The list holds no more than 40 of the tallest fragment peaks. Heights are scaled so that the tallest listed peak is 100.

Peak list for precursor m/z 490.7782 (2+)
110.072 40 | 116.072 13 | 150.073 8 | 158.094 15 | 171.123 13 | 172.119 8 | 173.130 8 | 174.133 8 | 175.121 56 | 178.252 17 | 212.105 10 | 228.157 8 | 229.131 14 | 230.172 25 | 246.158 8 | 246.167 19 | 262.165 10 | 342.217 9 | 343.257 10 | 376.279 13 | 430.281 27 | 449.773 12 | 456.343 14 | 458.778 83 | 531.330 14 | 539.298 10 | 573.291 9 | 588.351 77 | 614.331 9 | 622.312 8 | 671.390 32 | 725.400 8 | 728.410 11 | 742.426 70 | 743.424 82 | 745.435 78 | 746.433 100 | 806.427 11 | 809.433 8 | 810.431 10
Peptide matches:
1. (tmt)-M(diox)GTALAR (fairly confident)
Mods: a TMT 6/10/11-plex tag on the N-terminus and dioxidation on M1
Molecular formula: C37[13C]4H74N11[15N]O13S
Monoisotopic mass: 979.5324 Da
Precursor mass error: +9.7 ppm
Backbone bonds with an ion: 6 of 6
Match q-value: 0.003
Protein match: Elongation factor G (fusA, B8G1W3)
Residues: 422-428
Organism: Desulfitobacterium hafniense
Precursor neutral mass: 979.542 Da
Order not shown by the fragments: none
Marked peaks:
y1	175.121
y2	246.158
y4	430.281
y5	531.330
y6	588.351
b4	622.312
y1-NH3	158.094
y2-NH3	229.131
y3-NH3	342.217
cleaved tag	230.172

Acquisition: This sample is of Desulfitobacterium hafniense DCB-2 origin. Digestion was done with trypsin. Peptides were fragmented with HCD and the spectra were recorded on Orbitrap Fusion Lumos.